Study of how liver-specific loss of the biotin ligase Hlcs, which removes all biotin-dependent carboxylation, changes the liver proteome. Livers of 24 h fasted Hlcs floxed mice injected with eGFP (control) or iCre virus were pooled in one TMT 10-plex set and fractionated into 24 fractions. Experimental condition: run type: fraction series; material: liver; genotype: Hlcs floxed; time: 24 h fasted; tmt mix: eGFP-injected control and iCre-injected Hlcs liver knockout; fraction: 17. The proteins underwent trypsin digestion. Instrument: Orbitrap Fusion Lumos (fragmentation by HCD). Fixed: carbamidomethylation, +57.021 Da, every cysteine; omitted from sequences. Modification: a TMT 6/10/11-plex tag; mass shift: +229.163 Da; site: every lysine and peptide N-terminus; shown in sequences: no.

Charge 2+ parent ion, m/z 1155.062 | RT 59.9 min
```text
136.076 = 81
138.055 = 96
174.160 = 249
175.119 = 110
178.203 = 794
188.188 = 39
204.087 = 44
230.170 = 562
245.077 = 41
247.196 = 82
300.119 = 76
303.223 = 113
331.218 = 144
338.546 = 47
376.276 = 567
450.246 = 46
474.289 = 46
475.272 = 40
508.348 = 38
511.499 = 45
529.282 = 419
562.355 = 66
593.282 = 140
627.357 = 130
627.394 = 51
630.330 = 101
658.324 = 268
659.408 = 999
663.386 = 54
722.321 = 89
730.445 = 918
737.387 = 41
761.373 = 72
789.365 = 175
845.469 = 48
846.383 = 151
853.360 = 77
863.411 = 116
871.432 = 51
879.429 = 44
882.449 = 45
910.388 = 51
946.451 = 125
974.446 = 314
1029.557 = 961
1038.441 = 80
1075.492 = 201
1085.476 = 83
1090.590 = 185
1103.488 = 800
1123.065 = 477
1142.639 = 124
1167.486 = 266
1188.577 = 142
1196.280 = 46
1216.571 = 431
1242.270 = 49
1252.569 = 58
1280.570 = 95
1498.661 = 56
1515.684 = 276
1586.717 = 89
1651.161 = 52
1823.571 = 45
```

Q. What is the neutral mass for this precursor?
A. By the relation M = (m/z − 1.00728) × 2, M is 2308.109 Da.

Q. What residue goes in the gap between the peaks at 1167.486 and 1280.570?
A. Peak-to-peak difference 113.084; matches leucine or isoleucine (L/I), residue mass 113.084.

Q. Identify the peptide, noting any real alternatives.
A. TM(+15.99)DEMGQEIPSDAPWK (99%)

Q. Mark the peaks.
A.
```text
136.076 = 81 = unknown
138.055 = 96 = unknown
174.160 = 249 = unknown
175.119 = 110 = unknown
178.203 = 794 = unknown
188.188 = 39 = unknown
204.087 = 44 = unknown
230.170 = 562 = tag ion
245.077 = 41 = unknown
247.196 = 82 = unknown
300.119 = 76 = PSD internal
303.223 = 113 = a1
331.218 = 144 = b1
338.546 = 47 = unknown
376.276 = 567 = y1
450.246 = 46 = unknown
474.289 = 46 = unknown
475.272 = 40 = unknown
508.348 = 38 = unknown
511.499 = 45 = unknown
529.282 = 419 = b3-CH4SO
562.355 = 66 = y2
593.282 = 140 = b3
627.357 = 130 = unknown
627.394 = 51 = unknown
630.330 = 101 = unknown
658.324 = 268 = b4-CH4SO
659.408 = 999 = y3
663.386 = 54 = unknown
722.321 = 89 = b4
730.445 = 918 = y4
737.387 = 41 = unknown
761.373 = 72 = unknown
789.365 = 175 = b5-CH4SO
845.469 = 48 = y5
846.383 = 151 = b6-CH4SO
853.360 = 77 = b5
863.411 = 116 = unknown
871.432 = 51 = unknown
879.429 = 44 = unknown
882.449 = 45 = unknown
910.388 = 51 = b6
946.451 = 125 = unknown
974.446 = 314 = b7-CH4SO
1029.557 = 961 = y7
1038.441 = 80 = b7
1075.492 = 201 = unknown
1085.476 = 83 = unknown
1090.590 = 185 = unknown
1103.488 = 800 = b8-CH4SO
1123.065 = 477 = p-CH4SO²⁺
1142.639 = 124 = y8
1167.486 = 266 = b8
1188.577 = 142 = unknown
1196.280 = 46 = unknown
1216.571 = 431 = b9-CH4SO
1242.270 = 49 = unknown
1252.569 = 58 = a9
1280.570 = 95 = b9
1498.661 = 56 = unknown
1515.684 = 276 = b12-CH4SO
1586.717 = 89 = b13-CH4SO
1651.161 = 52 = unknown
1823.571 = 45 = unknown
```

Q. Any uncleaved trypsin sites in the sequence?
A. Zero missed sites.